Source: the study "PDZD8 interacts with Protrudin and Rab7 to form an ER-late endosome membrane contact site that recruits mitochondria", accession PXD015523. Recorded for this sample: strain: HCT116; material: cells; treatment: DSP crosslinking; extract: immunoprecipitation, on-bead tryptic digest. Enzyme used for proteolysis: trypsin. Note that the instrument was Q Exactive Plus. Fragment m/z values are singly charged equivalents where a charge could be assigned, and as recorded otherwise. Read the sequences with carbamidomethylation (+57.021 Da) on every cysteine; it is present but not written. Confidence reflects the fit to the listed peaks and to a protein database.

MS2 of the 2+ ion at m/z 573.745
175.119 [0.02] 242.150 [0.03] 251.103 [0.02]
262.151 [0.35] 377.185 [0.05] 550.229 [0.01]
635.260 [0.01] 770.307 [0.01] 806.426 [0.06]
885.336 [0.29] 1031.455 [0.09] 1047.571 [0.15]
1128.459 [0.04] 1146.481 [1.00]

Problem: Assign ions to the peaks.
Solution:
ion	m/z
y(1) +R	175.119
y(2) +S	262.151
y(8)	1031.455
b(4)	550.229
b(6) +GY	770.307
b(7) +D	885.336
a(2)	251.103
precursor	1146.481

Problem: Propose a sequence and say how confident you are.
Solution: DYDRGYDSR 99%

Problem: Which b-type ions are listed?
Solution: b4, b6 and b7.

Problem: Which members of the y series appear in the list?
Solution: y1, y2 and y8.